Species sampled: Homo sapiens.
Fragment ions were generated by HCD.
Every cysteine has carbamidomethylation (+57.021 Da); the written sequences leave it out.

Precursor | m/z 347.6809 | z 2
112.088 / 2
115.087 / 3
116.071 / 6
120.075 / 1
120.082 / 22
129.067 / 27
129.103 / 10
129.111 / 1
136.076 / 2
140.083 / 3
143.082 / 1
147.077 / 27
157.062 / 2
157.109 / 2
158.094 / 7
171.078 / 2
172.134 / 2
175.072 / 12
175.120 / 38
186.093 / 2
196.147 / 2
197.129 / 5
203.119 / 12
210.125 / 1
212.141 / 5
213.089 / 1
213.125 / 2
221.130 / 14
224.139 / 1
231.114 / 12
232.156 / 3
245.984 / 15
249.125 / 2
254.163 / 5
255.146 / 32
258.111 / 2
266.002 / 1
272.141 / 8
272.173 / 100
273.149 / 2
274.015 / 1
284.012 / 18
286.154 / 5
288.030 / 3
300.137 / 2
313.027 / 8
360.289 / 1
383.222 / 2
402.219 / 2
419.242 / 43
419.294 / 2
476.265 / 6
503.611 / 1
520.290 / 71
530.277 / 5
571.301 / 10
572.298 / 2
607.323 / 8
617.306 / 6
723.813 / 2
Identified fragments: y1 (175.120); y2 (272.173); y3 (419.242); y4 (520.290); y5 (607.323); b2 (175.072); y1-H2O (157.109); y1-NH3 (158.094); y2-H2O (254.163); y2-NH3 (255.146); y3-NH3 (402.219); b2-H2O (157.062); b3-H2O (258.111); a2 (147.077); int TF-CO (221.130); int TF-H2O (231.114); int TF (249.125); imm(R-NH3) (112.088); imm(F) (120.082)
Candidate: SSTFPR
Reliability: almost certain, 99%
Other contenders: none
Modifications: none; Calculated monoisotopic mass: 693.3446 Da; Precursor error: +3.8 ppm; Share of listed intensity explained: 68%; Bonds covered: 5 of 5